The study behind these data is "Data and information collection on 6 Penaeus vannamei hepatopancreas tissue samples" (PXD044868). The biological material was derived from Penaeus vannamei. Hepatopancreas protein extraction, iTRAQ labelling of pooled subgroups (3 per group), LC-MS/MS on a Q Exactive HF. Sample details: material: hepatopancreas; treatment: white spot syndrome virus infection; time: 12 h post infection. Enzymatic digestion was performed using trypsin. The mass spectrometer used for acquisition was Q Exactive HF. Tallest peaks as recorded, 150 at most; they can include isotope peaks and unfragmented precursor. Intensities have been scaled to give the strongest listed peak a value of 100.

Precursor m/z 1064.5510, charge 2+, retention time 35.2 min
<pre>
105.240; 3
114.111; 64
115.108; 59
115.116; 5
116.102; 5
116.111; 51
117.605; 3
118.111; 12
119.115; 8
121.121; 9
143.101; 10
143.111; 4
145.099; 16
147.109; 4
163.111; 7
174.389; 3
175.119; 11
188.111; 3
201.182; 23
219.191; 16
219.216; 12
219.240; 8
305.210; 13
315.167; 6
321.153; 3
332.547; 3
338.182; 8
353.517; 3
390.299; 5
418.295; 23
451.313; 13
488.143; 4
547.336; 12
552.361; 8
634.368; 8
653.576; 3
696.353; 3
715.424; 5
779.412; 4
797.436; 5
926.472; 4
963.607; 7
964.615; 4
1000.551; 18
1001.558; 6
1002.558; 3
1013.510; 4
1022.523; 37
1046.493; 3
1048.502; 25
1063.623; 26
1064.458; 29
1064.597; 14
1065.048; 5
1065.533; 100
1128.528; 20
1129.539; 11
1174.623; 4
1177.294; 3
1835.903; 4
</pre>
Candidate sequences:
1. (itraq8)-IESYESDPSTYTK(itraq8) | very high, 99%
PTMs: an iTRAQ 8-plex tag on the N-terminus and an iTRAQ 8-plex tag on K13; Chemical formula: C80[13C]14H146N20[15N]2O33; Monoisotopic mass: 2127.0833 Da; Mass error: +1.9 ppm; Explained intensity: 47%; Backbone bonds with an ion: 10 of 12; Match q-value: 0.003; Measured neutral mass: 2127.087 Da; Peptide ends: one end was not made by the enzyme; Residues whose order the peaks leave open: P8-T10
Annotation: 451.313 -> y1; 552.361 -> y2; 715.424 -> y3; 1000.551 -> y6; 418.295 -> b1; 547.336 -> b2; 634.368 -> b3; 797.436 -> b4; 926.472 -> b5; 1013.510 -> b6; 1128.528 -> b7; 779.412 -> b4-H2O; 390.299 -> a1; 305.210 -> whole tag; 114.111 -> reporter; 115.108 -> reporter; 115.116 -> reporter; 116.102 -> reporter; 116.111 -> reporter; 118.111 -> reporter; 119.115 -> reporter; 121.121 -> reporter; 1001.558 -> y6+i; 1002.558 -> y6+2i; 1129.539 -> b7+i